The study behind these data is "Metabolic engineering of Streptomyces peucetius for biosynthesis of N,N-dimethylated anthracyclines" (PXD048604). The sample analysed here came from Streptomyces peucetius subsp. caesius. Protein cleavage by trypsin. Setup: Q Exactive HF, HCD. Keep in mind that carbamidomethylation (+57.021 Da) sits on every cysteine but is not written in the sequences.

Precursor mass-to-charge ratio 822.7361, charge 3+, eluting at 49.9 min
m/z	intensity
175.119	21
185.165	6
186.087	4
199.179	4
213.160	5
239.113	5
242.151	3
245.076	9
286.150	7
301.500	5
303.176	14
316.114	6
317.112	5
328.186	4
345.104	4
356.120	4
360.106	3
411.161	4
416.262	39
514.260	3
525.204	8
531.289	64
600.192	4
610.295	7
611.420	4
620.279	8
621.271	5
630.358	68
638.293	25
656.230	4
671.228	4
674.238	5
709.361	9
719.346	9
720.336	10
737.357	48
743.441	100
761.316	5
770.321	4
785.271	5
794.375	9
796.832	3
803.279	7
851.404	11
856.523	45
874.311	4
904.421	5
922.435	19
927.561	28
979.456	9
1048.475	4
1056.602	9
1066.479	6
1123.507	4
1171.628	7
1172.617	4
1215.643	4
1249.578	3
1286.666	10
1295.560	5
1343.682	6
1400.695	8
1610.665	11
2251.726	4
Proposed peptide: HTGDNLVGGAGSGGDDEAILVDLQR
Estimated probability: 99%
Chemical formula: C101H164N32O40 | Precursor mass error: +3.3 ppm | Share of listed intensity explained: 90% | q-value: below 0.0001 | Protein match: TerD family protein (OGH68_08500, A0ABY6I3G1) | Protein's organism: Streptomyces peucetius
Fragment annotation: y1 at 175.119, int LV-CO at 185.165, int GGA at 186.087, int LV at 213.160, b2 at 239.113, int LQ at 242.151, int DE at 245.076, y2-NH3 at 286.150, y2 at 303.176, int DEA at 316.114, int LVD at 328.186, int GGDD at 345.104, int DDE at 360.106, b4 at 411.161, y3 at 416.262, y4-NH3 at 514.260, b5 at 525.204, y4 at 531.289, a6 at 610.295, b6-H2O at 620.279, y5 at 630.358, b6 at 638.293, a7 at 709.361, b7-H2O at 719.346, b7-NH3 at 720.336, b7 at 737.357, y6 at 743.441, b17-H2O²⁺ at 761.316, b17²⁺ at 770.321, b8 at 794.375, b18-H2O²⁺ at 796.832, b9 at 851.404, y7 at 856.523, b10-H2O at 904.421, b10 at 922.435, y8 at 927.561, b11 at 979.456, b12-H2O at 1048.475, y9 at 1056.602, b12 at 1066.479, b13 at 1123.507, y10 at 1171.628, y11 at 1286.666, b15 at 1295.560, y12 at 1343.682, y13 at 1400.695, b18 at 1610.665